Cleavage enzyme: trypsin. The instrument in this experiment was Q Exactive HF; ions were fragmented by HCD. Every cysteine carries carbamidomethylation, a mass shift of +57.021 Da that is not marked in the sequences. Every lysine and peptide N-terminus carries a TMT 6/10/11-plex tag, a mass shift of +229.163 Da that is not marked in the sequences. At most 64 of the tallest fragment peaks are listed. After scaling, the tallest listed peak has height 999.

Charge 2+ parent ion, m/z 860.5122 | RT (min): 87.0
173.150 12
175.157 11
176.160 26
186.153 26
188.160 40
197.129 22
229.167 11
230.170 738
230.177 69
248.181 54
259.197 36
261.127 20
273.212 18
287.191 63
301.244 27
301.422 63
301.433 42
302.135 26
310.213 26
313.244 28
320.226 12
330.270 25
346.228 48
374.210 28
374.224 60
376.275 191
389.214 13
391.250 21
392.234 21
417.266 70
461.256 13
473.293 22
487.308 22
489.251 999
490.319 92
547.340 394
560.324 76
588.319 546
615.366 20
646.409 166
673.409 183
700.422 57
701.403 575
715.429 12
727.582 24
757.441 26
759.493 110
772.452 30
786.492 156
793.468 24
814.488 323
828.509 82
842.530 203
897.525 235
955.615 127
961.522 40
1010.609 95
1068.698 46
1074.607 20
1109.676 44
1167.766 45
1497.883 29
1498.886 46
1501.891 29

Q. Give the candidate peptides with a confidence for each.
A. GSDVIIM[Oxidation]LVGNK
Estimated probability: 99%
Next best: none close

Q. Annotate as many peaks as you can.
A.
230.170: intact tag
259.197: a1+
261.127: internal-IM[Oxidation]
287.191: b1+
302.135: internal-SDV
346.228: a2+
374.210: internal-IIM[Oxidation]
374.224: b2+
376.275: y1+
461.256: a3+
473.293: y2-NH3+
489.251: b3+
490.319: y2+
547.340: y3+
560.324: a4+
588.319: b4+
646.409: y4+
673.409: a5+
701.403: b5+
759.493: y5+
786.492: a6+
814.488: b6+
828.509: precursor-CH4SO++
842.530: y6-CH4SO+
897.525: b7-CH4SO+
955.615: y7-CH4SO+
961.522: b7+
1010.609: b8-CH4SO+
1068.698: y8-CH4SO+
1074.607: b8+
1109.676: b9-CH4SO+
1167.766: y9-CH4SO+

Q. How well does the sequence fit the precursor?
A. A theoretical m/z of 860.5076 puts the error at +5.4 ppm.

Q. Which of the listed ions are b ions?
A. b1, b2, b3, b4, b5, b6, b7 and b8.

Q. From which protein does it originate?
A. Ras-related protein Rab-6A (Rab6a, P35279), residues 116 to 127 (shared; other genes: 1).